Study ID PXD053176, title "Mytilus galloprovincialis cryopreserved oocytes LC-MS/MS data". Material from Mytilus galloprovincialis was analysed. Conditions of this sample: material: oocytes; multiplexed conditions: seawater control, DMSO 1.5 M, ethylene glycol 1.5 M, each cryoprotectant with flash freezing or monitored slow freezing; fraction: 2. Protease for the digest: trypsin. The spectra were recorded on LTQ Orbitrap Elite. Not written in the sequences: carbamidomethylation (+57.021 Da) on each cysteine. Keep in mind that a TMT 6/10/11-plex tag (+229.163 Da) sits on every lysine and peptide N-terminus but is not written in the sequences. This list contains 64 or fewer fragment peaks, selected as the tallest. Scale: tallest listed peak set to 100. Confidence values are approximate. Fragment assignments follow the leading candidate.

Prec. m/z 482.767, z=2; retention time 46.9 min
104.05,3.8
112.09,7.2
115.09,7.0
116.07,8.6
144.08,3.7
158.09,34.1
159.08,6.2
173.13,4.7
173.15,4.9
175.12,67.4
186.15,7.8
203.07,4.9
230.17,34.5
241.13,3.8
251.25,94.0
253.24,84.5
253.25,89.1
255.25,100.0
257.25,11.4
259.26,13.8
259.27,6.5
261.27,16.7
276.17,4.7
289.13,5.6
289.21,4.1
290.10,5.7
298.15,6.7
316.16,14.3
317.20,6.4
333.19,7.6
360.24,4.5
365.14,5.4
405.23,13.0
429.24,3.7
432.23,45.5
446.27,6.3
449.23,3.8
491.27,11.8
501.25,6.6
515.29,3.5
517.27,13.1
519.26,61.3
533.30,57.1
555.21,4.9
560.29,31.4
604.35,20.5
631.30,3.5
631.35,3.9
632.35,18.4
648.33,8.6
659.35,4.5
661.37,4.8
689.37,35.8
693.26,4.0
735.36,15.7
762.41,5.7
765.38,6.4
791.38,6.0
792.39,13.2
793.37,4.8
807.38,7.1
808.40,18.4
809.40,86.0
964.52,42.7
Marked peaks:
ion	m/z
imm R-NH3	112.09
y1-NH3	158.09
y1	175.12
whole tag	230.17
y2	276.17
a1	289.21
y3-NH3	316.16
b1	317.20
y3	333.19
y4-NH3	429.24
b2	432.23
y4	446.27
a3	491.27
b3-H2O	501.25
y5-H2O	515.29
b3	519.26
y5	533.30
a4	604.35
y6-NH3	631.30
b4	632.35
y6	648.33
b5	689.37
p	964.52
Candidates, best first: {"SDSLGTR": "99%"}
PTMs: only the fixed ones | Formula: C36[13C]4H70N11[15N]O15 | Calculated mass: 963.5188 Da | Intensity explained: 40% | Observed mass: 963.519 Da | Order not fixed by the main ion series: none